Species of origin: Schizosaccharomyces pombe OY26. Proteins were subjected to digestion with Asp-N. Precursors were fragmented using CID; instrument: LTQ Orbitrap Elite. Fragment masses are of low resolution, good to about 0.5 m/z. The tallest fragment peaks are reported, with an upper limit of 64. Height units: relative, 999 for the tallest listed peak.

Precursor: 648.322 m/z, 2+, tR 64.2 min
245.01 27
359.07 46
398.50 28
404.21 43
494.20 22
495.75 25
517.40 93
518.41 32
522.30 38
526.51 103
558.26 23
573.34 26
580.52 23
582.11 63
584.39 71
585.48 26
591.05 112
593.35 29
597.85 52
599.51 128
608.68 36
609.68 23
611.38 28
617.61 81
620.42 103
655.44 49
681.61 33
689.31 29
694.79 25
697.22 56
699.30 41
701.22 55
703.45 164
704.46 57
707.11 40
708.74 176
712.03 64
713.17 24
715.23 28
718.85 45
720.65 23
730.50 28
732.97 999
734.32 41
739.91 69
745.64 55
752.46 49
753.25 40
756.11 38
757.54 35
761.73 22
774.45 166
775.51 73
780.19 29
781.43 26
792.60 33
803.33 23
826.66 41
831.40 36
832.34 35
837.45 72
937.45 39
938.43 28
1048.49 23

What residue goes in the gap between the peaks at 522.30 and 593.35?
Taking the difference yields 71.05, in agreement with alanine (A), residue mass 71.04.

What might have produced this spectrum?
DENYAWLRKT (99%)

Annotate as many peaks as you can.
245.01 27 b2
359.07 46 b3
398.50 28 none
404.21 43 y3
494.20 22 a4
495.75 25 none
517.40 93 y4
518.41 32 y4 M+1
522.30 38 b4
526.51 103 y8(2+)
558.26 23 none
573.34 26 none
580.52 23 none
582.11 63 none
584.39 71 none
585.48 26 none
591.05 112 y9(2+)
593.35 29 b5
597.85 52 none
599.51 128 none
608.68 36 none
609.68 23 none
611.38 28 none
617.61 81 none
620.42 103 none
655.44 49 none
681.61 33 none
689.31 29 none
694.79 25 none
697.22 56 none
699.30 41 none
701.22 55 none
703.45 164 y5
704.46 57 y5 M+1
707.11 40 none
708.74 176 none
712.03 64 none
713.17 24 none
715.23 28 none
718.85 45 none
720.65 23 none
730.50 28 none
732.97 999 none
734.32 41 none
739.91 69 none
745.64 55 none
752.46 49 none
753.25 40 none
756.11 38 none
757.54 35 none
761.73 22 none
774.45 166 y6
775.51 73 y6 M+1
780.19 29 none
781.43 26 none
792.60 33 none
803.33 23 none
826.66 41 none
831.40 36 none
832.34 35 none
837.45 72 none
937.45 39 y7
938.43 28 y7 M+1
1048.49 23 b8

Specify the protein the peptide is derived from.
Phenylalanine--tRNA ligase beta subunit (frs1, O42849), residues 411 to 420.

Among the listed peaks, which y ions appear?
y3, y4, y5, y6, y7, y8 and y9.

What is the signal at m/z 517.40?
What appears at m/z 517.40 is y4, namely the last 4 residues (LRKT), charge 1+.

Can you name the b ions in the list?
b2, b3, b4, b5 and b8.